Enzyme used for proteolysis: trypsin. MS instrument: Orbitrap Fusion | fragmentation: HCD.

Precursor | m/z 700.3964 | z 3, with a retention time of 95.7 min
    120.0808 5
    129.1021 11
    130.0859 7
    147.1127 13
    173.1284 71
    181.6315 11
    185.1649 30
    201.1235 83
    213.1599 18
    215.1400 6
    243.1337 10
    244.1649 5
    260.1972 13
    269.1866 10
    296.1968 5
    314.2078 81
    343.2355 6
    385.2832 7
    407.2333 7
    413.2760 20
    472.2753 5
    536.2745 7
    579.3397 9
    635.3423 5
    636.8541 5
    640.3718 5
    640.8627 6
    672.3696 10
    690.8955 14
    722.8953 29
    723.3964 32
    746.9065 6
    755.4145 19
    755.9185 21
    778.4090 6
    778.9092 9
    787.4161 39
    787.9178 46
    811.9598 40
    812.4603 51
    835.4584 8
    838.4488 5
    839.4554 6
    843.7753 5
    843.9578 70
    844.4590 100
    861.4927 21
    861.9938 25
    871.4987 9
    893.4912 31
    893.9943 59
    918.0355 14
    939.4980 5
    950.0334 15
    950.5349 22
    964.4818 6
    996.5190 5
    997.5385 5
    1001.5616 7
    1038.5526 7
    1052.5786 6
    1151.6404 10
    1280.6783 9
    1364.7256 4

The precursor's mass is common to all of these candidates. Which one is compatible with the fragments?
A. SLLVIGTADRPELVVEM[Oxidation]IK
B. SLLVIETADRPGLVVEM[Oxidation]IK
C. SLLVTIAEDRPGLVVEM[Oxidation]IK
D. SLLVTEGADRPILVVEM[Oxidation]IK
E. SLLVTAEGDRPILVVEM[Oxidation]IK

It's B: SLLVIETADRPGLVVEM[Oxidation]IK. b and y ions matched: 12 for A, 17 for B, 14 for C, 11 for D and 11 for E.

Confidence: almost certain
Peak identities: {"y1-H2O": 129.10, "y1-NH3": 130.09, "y1": 147.11, "a2": 173.13, "int(LV-CO)": 185.16, "b2": 201.12, "int(LV)": 213.16, "int(IE-CO)": 215.14, "int(IE)": 243.13, "y2": 260.20, "b3-H2O": 296.20, "b3": 314.21, "y3-CH4SO": 343.24, "a4": 385.28, "y3": 407.23, "b4": 413.28, "y4-CH4SO": 472.28, "y4": 536.27, "y10²⁺": 579.34, "y5": 635.34, "y11²⁺": 636.85, "y12-CH4SO²⁺": 640.37, "y12²⁺": 672.37, "y13-CH4SO²⁺": 690.90, "y13²⁺": 722.90, "y13²⁺ isotope": 723.40, "y14-CH4SO²⁺": 755.41, "y14-CH4SO²⁺ isotope": 755.92, "y14-H2O²⁺": 778.41, "y14-NH3²⁺": 778.91, "y14²⁺": 787.42, "y14²⁺ isotope": 787.92, "y15-CH4SO²⁺": 811.96, "y15-CH4SO²⁺ isotope": 812.46, "y15²⁺": 843.96, "y15²⁺ isotope": 844.46, "y16-CH4SO²⁺": 861.49, "y16-CH4SO²⁺ isotope": 861.99, "y16²⁺": 893.49, "y16²⁺ isotope": 893.99, "y17-CH4SO²⁺": 918.04, "y17²⁺": 950.03, "y17²⁺ isotope": 950.53, "y9": 1001.56}